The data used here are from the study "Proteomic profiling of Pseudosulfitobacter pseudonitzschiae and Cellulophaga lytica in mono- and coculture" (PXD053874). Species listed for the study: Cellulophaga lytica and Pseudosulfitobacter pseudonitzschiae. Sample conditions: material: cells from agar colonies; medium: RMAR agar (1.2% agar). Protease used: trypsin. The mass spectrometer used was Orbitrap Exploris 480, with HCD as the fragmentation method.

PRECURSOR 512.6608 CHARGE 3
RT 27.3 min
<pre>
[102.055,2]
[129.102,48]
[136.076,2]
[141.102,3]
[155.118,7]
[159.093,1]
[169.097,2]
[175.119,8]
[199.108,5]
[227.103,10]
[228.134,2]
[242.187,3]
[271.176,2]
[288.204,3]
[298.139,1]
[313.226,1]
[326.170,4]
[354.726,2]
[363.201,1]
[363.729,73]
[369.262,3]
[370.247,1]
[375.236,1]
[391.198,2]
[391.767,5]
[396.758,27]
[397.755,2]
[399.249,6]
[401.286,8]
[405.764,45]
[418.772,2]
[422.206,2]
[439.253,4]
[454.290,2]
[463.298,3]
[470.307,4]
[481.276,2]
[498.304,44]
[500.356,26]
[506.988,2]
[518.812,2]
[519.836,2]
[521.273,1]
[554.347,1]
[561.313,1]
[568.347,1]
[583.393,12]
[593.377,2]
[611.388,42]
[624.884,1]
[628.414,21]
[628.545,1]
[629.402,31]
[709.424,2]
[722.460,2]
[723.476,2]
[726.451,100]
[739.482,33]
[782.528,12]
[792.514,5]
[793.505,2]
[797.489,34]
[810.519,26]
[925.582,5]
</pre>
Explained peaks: y1 at 175.119 | y2 at 288.204 | y3 at 401.286 | y4 at 500.356 | y5 at 629.402 | y6 at 726.451 | y6++ at 363.729 | y7 at 797.489 | y7++ at 399.249 | y8 at 925.582 | y8++ at 463.298 | y9++ at 519.836 | b3 at 369.262 | b4 at 498.304 | b5 at 611.388 | b6 at 739.482 | b6++ at 370.247 | b7 at 810.519 | b7++ at 405.764 | b8++ at 454.290 | b9++ at 518.812 | b10++ at 568.347 | b11++ at 624.884 | y2-NH3 at 271.176 | y6-NH3 at 709.424 | y6-H2O++ at 354.726 | b4-NH3 at 481.276 | b5-H2O at 593.377 | b6-NH3 at 722.460 | b7-H2O at 792.514 | b7-H2O++ at 396.758 | a4 at 470.307 | a5 at 583.393 | a7 at 782.528 | precursor-NH3+++ at 506.988 | internal AP-CO at 141.102 | internal AP at 169.097 | internal PE-CO at 199.108 | internal PE at 227.103 | internal IK at 242.187 | internal APE at 298.139 | internal IKA at 313.226 | internal PEV at 326.170 | internal PEVI at 439.253 | E immonium at 102.055
Proposed sequence: RLVEIKAPEVILR, probability 99%
Modified residues: none
Monoisotopic mass: 1534.9559 Da
Bond coverage: 10 of 12
Protein: DNA-directed RNA polymerase subunit beta' (rpoC, F0RA29)
Location: 298-310
Neutral mass: 1534.961 Da